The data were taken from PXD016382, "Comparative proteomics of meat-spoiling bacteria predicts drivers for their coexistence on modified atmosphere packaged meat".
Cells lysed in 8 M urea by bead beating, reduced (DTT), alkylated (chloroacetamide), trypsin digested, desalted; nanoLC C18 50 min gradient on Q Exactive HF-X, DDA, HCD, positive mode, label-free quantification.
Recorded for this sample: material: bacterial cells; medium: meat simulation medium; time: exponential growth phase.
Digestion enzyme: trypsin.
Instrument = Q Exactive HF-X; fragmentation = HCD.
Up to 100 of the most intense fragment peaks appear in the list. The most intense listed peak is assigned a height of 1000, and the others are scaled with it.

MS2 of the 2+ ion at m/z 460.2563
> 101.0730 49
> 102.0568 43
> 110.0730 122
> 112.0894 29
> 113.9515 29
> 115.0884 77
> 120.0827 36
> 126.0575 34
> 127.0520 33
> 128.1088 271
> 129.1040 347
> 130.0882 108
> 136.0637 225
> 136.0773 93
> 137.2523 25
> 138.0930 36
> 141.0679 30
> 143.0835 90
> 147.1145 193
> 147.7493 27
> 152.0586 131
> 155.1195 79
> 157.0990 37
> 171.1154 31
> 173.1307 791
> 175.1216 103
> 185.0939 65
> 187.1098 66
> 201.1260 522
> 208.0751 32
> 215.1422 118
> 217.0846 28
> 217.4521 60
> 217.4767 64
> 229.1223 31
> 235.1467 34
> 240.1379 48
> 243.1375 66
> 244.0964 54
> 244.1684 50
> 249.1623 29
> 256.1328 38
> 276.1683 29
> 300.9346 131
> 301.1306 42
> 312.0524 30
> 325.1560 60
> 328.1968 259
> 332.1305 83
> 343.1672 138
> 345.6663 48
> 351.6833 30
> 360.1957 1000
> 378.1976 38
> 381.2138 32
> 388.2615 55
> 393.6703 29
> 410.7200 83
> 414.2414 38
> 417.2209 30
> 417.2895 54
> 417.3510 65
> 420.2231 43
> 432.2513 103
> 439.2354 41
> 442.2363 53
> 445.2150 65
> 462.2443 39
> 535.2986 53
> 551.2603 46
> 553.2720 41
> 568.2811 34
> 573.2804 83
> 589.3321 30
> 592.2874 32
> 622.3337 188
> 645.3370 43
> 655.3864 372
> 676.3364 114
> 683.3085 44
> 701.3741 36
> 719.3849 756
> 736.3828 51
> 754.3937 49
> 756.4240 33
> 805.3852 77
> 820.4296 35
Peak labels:
147.1145 → y(1)
388.2615 → y(3)
535.2986 → y(4)
622.3337 → y(5)
719.3849 → y(6)
360.1957 → y(6)^2+
820.4296 → y(7)
410.7200 → y(7)^2+
201.1260 → b(2)
645.3370 → b(6)
129.1040 → y(1)-H2O
130.0882 → y(1)-NH3
655.3864 → y(6)-CH4SO
701.3741 → y(6)-H2O
328.1968 → y(6)-CH4SO^2+
351.6833 → y(6)-NH3^2+
173.1307 → a(2)
157.0990 → int PS-CO
185.0939 → int PS
332.1305 → int PSM[Oxidation]
445.2150 → int PSM[Oxidation]L
573.2804 → int PSM[Oxidation]LQ
101.0730 → Q immonium
What it could be:
* VTPSM[Oxidation]LQK - very strong
Modified residues: oxidation on M5
Elemental formula: C39H70N10O13S
Calculated monoisotopic mass: 918.4845 Da
Mass error: +14.8 ppm
Measured neutral mass: 918.498 Da